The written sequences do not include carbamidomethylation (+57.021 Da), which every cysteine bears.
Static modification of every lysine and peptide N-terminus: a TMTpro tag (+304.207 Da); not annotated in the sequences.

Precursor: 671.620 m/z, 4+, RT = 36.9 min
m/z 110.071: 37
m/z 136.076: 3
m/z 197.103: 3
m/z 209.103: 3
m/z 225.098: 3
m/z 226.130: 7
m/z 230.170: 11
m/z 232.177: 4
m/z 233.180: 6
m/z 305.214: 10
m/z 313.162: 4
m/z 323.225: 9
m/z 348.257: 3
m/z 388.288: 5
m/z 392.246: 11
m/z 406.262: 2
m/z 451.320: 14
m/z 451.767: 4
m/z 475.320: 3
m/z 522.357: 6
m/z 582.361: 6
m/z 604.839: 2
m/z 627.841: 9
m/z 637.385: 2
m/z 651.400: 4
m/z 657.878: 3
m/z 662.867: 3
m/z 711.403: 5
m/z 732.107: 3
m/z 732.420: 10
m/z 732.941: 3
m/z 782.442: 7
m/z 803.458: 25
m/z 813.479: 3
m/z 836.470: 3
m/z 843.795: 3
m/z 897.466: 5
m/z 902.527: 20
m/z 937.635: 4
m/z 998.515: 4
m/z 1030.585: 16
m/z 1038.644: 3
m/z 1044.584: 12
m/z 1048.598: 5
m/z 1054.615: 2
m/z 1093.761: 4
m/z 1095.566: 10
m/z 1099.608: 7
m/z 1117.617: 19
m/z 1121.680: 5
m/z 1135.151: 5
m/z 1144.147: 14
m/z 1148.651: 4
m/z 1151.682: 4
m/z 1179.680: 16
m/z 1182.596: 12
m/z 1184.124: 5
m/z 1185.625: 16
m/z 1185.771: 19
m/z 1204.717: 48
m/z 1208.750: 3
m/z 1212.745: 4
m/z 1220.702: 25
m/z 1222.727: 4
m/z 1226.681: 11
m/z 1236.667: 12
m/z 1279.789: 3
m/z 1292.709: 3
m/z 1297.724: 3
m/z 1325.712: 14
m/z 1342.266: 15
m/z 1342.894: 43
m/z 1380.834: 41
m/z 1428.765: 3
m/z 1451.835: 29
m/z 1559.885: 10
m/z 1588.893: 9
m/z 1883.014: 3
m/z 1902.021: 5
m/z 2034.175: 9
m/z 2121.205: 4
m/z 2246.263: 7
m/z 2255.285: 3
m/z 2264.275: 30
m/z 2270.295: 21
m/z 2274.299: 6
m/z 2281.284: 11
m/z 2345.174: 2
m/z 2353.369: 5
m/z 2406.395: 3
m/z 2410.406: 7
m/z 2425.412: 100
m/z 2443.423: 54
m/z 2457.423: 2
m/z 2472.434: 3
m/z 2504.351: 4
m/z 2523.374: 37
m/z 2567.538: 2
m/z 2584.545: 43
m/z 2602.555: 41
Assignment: AKTEVAAGDHPTDAEMK
Match probability: 0.90
Mods: only the fixed ones; Molecular formula: C97[13C]21H194N24[15N]6O37S; Calculated monoisotopic mass: 2682.4469 Da; Explained intensity: 13%; Protein match: Peptidyl-prolyl cis-trans isomerase FKBP4 (Fkbp4, Q9QVC8); Organism: Rattus norvegicus; Observed mass: 2682.451 Da; Stretches of unproven order: A1-E4, V5-A6, G8-D9
Peak assignments:
451.32	y1
582.36	y2
711.40	y3
782.44	y4
897.47	y5
998.52	y6
1095.57	y7
1038.64	b4
1208.75	b6
1279.79	b7
1451.84	b9
1588.89	b10
1902.02	b13
348.26	a1
110.07	imm(H)
305.21	cleaved tag

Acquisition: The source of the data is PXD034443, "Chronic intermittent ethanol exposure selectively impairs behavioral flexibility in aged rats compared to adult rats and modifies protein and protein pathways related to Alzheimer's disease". Source species: Rattus norvegicus. Experimental condition: material: hippocampus; time: aged (70 weeks old at start); tmt mix: ethanol gavage and water gavage rats; fraction: 23. Digest: trypsin. Recorded on Q Exactive HF.